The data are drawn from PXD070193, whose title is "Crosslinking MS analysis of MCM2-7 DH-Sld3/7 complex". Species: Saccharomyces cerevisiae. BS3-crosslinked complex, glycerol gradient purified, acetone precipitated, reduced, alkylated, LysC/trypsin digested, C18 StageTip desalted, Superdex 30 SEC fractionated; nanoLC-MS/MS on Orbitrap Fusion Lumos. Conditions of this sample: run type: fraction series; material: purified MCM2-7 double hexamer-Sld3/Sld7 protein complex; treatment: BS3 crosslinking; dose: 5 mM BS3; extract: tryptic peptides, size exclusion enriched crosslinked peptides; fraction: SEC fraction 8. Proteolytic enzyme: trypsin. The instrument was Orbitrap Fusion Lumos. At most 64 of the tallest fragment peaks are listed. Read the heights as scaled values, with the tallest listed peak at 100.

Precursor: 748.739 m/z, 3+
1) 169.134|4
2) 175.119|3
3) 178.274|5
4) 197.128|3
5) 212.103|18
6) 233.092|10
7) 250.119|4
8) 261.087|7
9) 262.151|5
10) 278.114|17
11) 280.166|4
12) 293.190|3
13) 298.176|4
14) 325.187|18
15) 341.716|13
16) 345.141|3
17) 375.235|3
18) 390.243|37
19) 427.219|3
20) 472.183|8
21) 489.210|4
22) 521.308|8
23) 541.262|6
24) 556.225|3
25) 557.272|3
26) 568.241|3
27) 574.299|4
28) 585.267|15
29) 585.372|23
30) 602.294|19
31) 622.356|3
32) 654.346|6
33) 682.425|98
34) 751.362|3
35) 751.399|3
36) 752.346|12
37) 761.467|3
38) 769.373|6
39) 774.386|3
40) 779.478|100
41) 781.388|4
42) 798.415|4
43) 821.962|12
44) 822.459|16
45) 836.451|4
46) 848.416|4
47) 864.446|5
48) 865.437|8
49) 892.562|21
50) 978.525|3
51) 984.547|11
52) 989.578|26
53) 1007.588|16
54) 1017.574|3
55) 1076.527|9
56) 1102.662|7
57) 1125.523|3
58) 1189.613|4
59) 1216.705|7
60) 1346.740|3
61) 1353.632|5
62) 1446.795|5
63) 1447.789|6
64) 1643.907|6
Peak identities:
  175.119 y1
  262.151 y2
  375.235 y3
  585.372 y5
  293.190 y5^2
  682.425 y6
  341.716 y6^2
  779.478 y7
  390.243 y7^2
  892.562 y8
  989.578 y9
  1102.662 y10
  1216.705 y11
  1446.795 y13
  821.962 y15^2
  278.114 b2
  489.210 b4
  602.294 b5
  798.415 b7
  761.467 y7-H2O
  261.087 b2-NH3
  472.183 b4-NH3
  585.267 b5-NH3
  781.388 b7-NH3
  1125.523 b10-NH3
  250.119 a2
  574.299 a5
  169.134 int(PV-CO)
  197.128 int(PV)
  212.103 int(NP)
  280.166 int(PVT-H2O)
  298.176 int(PVT)
  325.187 int(PNL)
  345.141 int(TEN)
  427.219 int(PVTE)
  521.308 int(PNLPV)
  541.262 int(PVTEN)
  622.356 int(PNLPVT)
  654.346 int(PVTENI)
  822.459 y15^2 M+1
  1447.789 y13 M+1
Peptide call: YNPNLPVTENID(-18.01)LPPPLLSR
Confidence: 0.85
Other contenders: anything else, probability 0.15
Modified residues: dehydration on D12
Elemental formula: C103H162N26O30
Protein match: DNA replication licensing factor MCM4 (MCM4, P30665)
Taxon: Saccharomyces cerevisiae
Observed mass: 2243.195 Da